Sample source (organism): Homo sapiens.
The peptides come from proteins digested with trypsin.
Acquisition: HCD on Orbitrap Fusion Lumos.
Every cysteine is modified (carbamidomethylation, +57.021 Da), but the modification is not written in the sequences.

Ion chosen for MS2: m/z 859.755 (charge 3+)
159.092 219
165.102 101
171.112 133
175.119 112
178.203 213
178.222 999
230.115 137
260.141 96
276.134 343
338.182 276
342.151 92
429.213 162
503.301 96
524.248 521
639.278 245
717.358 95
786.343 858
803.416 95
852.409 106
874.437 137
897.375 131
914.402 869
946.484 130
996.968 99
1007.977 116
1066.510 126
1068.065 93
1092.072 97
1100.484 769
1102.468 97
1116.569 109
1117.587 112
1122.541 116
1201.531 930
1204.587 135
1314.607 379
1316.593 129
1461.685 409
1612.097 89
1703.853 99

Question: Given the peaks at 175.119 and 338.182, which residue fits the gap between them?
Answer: Delta = 163.063; match: tyrosine (Y) (residue mass 163.063).

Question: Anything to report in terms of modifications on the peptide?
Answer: Yes, report a diglycine remnant of ubiquitin on K9.

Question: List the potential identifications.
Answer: AVFQTQQAK[GG]FLTWQFDGEYR (99%)

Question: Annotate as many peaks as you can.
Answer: 1201.531: y9, 914.402: y7, 786.343: y6, 1100.484: y8, 524.248: y4, 1461.685: y11, 1314.607: y10, 276.134: int. FQ, 338.182: y2, 639.278: y5, 159.092: immonium W, 429.213: b4-NH3, 874.437: b8, 230.115: int. QT, 171.112: b2, 897.375: y7-NH3, 1066.510: y16++, 175.119: y1, 1116.569: b9, 852.409: y12++, 503.301: int. K[GG]FL, 803.416: b7

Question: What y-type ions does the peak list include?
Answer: y1, y2, y4, y5, y6, y7, y8, y9, y10, y11, y12 and y16.

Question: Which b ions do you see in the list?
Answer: b2, b7, b8 and b9.

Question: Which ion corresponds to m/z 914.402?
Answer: Peak at m/z 914.402, assigned y7: the last 7 residues (QFDGEYR), charge 1+.